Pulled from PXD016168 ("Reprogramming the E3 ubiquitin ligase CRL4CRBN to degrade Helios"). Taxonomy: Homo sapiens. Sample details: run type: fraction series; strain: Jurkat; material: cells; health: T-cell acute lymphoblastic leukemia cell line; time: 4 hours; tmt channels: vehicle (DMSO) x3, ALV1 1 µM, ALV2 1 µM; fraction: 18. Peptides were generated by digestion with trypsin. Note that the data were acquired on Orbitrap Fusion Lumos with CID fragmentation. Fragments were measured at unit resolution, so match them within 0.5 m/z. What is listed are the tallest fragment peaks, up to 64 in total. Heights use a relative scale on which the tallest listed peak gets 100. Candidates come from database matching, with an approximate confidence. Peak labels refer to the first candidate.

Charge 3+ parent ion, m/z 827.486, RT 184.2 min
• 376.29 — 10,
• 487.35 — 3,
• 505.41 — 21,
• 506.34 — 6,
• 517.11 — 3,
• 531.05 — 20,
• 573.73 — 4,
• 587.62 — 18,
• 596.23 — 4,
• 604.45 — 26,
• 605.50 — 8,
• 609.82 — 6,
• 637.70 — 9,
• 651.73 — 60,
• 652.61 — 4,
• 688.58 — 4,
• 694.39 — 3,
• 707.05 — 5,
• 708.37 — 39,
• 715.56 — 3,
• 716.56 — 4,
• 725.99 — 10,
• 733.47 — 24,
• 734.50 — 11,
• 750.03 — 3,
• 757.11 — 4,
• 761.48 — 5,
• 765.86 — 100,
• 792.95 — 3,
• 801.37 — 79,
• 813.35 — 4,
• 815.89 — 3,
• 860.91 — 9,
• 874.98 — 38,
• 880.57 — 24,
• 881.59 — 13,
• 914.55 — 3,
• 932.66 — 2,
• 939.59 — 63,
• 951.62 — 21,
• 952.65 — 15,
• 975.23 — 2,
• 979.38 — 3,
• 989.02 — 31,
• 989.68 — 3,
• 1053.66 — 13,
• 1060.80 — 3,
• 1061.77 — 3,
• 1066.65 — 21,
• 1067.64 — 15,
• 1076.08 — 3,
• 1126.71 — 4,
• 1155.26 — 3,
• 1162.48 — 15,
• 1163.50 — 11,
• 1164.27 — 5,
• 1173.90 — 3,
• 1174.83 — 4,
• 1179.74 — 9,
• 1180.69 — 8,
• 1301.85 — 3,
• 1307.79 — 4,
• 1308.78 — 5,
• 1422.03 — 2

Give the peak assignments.
765.86 (b9++); 801.37 (b10++); 651.73 (b7++); 708.37 (b8++); 874.98 (b11++); 989.02 (b13++); 604.45 (y3); 880.57 (y5); 733.47 (y4); 951.62 (y6); 1066.65 (y7); 505.41 (y2); 531.05 (b5++); 587.62 (b6++); 952.65 (y6 isotope); 1067.64 (y7 isotope); 881.59 (y5 isotope); 734.50 (y4 isotope); 376.29 (y1); 1179.74 (y8); 1180.69 (y8 isotope); 605.50 (y3 isotope); 506.34 (y2 isotope); 716.56 (y4-NH3); 688.58 (b2); 1307.79 (y9); 1060.80 (b5); 1173.90 (b6); 914.55 (b4-H2O); 487.35 (y2-H2O); 715.56 (y4-H2O); 1301.85 (b7); 932.66 (b4)

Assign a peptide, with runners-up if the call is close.
[TMT6plex]-TK[TMT6plex]PFQLQLDAFEVEK[TMT6plex] - 99%

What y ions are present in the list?
y1, y2, y3, y4, y5, y6, y7, y8 and y9.

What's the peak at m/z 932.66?
The identity of the m/z 932.66 peak is b4: the first 4 residues (TKPF), charge 1+.